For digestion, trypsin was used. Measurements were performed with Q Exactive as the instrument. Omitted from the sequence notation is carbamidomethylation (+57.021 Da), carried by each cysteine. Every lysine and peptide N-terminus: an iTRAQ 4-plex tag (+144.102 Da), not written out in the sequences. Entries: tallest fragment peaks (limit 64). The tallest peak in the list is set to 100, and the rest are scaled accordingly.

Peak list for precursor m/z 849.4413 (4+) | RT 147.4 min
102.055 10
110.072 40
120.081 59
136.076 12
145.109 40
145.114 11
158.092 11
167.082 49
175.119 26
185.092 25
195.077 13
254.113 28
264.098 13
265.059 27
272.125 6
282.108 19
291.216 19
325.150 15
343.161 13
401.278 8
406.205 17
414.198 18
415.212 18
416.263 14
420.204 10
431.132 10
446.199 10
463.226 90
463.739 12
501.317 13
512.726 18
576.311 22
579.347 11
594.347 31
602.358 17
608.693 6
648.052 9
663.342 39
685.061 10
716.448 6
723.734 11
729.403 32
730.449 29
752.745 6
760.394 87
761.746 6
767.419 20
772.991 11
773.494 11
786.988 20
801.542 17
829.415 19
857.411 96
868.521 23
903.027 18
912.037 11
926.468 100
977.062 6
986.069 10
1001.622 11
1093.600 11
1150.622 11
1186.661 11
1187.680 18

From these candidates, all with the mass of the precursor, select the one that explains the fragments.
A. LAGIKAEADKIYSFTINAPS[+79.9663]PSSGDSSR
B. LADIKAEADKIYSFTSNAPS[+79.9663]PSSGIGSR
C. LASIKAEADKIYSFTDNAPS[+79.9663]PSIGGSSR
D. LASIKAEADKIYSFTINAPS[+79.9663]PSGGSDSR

Result: C, LASIKAEADKIYSFTDNAPS[+79.9663]PSIGGSSR.

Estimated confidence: 0.99
Fragment annotation: 102.06 [immonium E]; 120.08 [immonium F]; 136.08 [immonium Y]; 145.11 [intact tag]; 158.09 [y1-17]; 167.08 [internal PS-18]; 175.12 [y1]; 185.09 [internal PS]; 254.11 [internal AEA-18]; 265.06 [internal PS[+79.9663]]; 272.13 [internal AEA]; 401.28 [b5^2]; 406.21 [y4]; 415.21 [y9-98^2]; 416.26 [b3]; 446.20 [y5-17]; 463.23 [y5]; 463.74 [y10-98^2]; 501.32 [b7^2]; 512.73 [y10^2]; 576.31 [y6]; 579.35 [b12^3]; 594.35 [b9^2]; 663.34 [y7]; 729.40 [b16^3]; 730.45 [b10^2]; 760.39 [y8]; 767.42 [b17^3]; 786.99 [b11^2]; 801.54 [b5]; 829.42 [y9-98]; 868.52 [b12^2]; 903.03 [b13-18^2]; 912.04 [b13^2]; 926.47 [y10-98]; 977.06 [b14-17^2]; 1001.62 [b7]; 1093.60 [b16^2]; 1150.62 [b17^2]; 1187.68 [b9]